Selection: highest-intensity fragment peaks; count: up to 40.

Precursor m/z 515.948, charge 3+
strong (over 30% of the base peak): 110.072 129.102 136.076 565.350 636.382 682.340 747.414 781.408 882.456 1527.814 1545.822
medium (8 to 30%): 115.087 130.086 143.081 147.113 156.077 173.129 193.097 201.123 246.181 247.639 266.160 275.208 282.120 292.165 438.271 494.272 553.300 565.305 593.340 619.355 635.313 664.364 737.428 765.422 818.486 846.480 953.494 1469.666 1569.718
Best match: HKLDVATVEDYKK
Certainty: secure
PTMs: none
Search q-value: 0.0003
Precursor neutral mass: 1544.822 Da
Matched peaks: 110.072 [immonium H] | 129.102 [y1-H2O] | 130.086 [y1-NH3] | 136.076 [immonium Y] | 147.113 [y1] | 173.129 [TV-CO internal] | 201.123 [TV internal] | 247.639 [b4++] | 266.160 [b2] | 275.208 [y2] | 292.165 [YK internal] | 438.271 [y3] | 494.272 [b4] | 553.300 [y4] | 593.340 [b5] | 682.340 [y5] | 737.428 [a7] | 747.414 [b7-H2O] | 765.422 [b7] | 781.408 [y6] | 846.480 [b8-H2O] | 882.456 [y7] | 953.494 [y8] | 1545.822 [precursor]

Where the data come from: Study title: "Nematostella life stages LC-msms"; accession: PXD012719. The material is from Nematostella vectensis. Protein digestion was performed with trypsin. Which instrument? Q Exactive. Charge deconvolution was applied to those fragments whose charge was readable.